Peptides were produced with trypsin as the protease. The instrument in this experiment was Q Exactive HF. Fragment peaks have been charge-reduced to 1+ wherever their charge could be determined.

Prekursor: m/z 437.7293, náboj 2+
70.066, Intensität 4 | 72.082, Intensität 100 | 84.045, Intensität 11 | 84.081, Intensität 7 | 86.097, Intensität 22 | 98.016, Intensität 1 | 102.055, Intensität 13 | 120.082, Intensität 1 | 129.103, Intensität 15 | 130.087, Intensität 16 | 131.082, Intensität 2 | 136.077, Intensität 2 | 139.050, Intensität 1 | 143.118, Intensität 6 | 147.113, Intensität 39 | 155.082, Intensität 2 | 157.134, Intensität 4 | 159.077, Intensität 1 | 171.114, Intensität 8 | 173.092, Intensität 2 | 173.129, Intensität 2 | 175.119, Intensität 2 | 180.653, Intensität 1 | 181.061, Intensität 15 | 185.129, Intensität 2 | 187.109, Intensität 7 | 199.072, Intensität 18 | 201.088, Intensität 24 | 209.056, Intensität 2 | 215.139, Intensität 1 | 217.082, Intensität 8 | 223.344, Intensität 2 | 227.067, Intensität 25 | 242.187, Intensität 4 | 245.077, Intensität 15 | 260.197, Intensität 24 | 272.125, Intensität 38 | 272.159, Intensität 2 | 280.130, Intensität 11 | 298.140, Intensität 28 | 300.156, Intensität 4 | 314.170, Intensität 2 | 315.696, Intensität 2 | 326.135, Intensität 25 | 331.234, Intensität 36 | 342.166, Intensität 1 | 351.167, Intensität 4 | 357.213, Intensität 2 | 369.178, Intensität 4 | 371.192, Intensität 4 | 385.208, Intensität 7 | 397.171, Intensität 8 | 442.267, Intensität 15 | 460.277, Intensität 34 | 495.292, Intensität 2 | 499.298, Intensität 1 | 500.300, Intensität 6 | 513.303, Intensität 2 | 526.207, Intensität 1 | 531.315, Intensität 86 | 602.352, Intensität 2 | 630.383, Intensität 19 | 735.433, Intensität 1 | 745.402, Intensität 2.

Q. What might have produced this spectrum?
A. EDVAEALK (99%)

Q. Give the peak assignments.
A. 72.082 is immonium V, 531.315 is y5, 147.113 is y1, 272.125 is internal AEA, 331.234 is y3, 460.277 is y4, 326.135 is b3-H2O, 227.067 is b2-H2O, 260.197 is y2, 201.088 is internal AE, 86.097 is immonium L/I, 630.383 is y6, 130.087 is y1-NH3, 129.103 is y1-H2O, 245.077 is b2, 442.267 is y4-H2O, 102.055 is a1, 84.045 is immonium E-H2O, 217.082 is a2, 397.171 is b4-H2O, 171.114 is internal VA, 84.081 is immonium K-NH3, 385.208 is internal AEAL, 143.118 is internal VA-CO, 371.192 is internal VAEA, 157.134 is internal AL-CO, 300.156 is internal VAE, 242.187 is y2-H2O, 315.696 is y6 2+, 185.129 is internal AL, 173.092 is internal AE-CO, 513.303 is y5-H2O, 314.170 is internal EAL

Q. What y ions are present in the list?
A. y1, y2, y3, y4, y5 and y6.

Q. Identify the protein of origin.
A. Formate dehydrogenase (SMACR_02657, A0A8S9A2M9), residues 339 to 346.